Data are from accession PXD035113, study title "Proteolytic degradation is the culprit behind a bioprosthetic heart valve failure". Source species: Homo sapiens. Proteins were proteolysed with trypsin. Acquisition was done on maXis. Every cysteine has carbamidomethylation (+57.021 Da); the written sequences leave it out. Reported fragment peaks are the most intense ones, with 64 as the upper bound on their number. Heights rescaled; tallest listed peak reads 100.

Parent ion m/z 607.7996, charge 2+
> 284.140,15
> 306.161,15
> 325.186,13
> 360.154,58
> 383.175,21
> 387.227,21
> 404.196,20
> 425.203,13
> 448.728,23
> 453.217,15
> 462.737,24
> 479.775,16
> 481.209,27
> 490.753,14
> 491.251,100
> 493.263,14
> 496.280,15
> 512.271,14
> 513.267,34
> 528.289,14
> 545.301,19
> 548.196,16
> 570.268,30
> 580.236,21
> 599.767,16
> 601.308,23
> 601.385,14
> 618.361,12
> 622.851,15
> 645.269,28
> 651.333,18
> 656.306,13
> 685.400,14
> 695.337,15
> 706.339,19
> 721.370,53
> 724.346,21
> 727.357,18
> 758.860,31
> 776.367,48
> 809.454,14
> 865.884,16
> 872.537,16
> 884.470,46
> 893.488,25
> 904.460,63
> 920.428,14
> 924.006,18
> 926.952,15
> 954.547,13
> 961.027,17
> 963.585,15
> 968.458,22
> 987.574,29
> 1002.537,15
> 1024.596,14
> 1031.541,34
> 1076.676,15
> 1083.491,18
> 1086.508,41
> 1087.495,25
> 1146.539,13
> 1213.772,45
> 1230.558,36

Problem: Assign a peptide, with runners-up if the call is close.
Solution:
1. YFKPGMPFDL, probability 99%

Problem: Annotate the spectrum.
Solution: y4 (491.251), b6-H2O (706.339), b6 (724.346), y7 (776.367), y8 (904.460), b8 (968.458), b9 (1083.491)

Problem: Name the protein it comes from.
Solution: Complement C3 (C3, P01024), residues 363 to 372.

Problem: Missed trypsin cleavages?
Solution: Zero missed sites.

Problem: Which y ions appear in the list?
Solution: y4, y7 and y8.